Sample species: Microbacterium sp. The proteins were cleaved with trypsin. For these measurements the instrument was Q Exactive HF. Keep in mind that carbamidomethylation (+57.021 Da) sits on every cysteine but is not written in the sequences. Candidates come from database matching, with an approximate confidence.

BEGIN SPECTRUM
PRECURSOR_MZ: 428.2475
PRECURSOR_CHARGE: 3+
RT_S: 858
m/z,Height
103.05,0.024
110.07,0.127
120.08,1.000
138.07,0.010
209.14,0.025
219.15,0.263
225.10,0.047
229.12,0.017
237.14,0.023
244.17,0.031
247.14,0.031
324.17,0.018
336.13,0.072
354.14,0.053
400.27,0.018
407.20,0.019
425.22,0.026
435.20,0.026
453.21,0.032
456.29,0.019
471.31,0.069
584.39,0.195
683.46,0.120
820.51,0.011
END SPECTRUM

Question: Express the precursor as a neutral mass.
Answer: Computed: 1281.721 Da. Method: (m/z − 1.00728) × 3.

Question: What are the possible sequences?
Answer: FVESHVLARPK
Chance of being right: 99%

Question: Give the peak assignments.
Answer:
immonium F	120.08
a2	219.15
y5	584.39
immonium H	110.07
y6	683.46
int ESH-H2O	336.13
y4	471.31
int ESH	354.14
int SH	225.10
int VESH	453.21
y2	244.17
b2	247.14
int HV-CO	209.14
int HV	237.14
y3	400.27
int SHV	324.17
int VE	229.12
y7	820.51